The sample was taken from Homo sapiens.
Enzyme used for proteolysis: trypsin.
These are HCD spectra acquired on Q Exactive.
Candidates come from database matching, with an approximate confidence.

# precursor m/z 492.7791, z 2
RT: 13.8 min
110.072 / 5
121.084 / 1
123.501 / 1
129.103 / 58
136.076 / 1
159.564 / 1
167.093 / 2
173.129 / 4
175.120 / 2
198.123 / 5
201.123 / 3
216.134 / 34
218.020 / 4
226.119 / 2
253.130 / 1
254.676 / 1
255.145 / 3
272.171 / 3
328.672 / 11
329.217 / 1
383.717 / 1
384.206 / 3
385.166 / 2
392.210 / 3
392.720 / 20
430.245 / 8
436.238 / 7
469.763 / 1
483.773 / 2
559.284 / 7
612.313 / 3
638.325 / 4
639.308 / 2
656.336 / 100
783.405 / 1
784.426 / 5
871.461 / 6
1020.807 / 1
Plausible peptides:
1. ISKPEGTPR (confidence 0.99)
Modified residues: none; Molecular formula: C42H73N13O14; Error: +3.7 ppm; Explained intensity: 72%; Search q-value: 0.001; Specificity: one end was not made by the enzyme; Order taken from the database: G6-T7
Matched peaks:
173.13 → a2
175.12 → y1
198.12 → internal-SK-H2O
201.12 → b2
216.13 → internal-SK
255.15 → y2-NH3
272.17 → y2
328.67 → y6++
329.22 → b3
383.72 → y7-H2O++
384.21 → y7-NH3++
392.72 → y7++
430.25 → y4
436.24 → y8++
483.77 → p-H2O++
559.28 → y5
638.33 → y6-H2O
639.31 → y6-NH3
656.34 → y6
784.43 → y7
871.46 → y8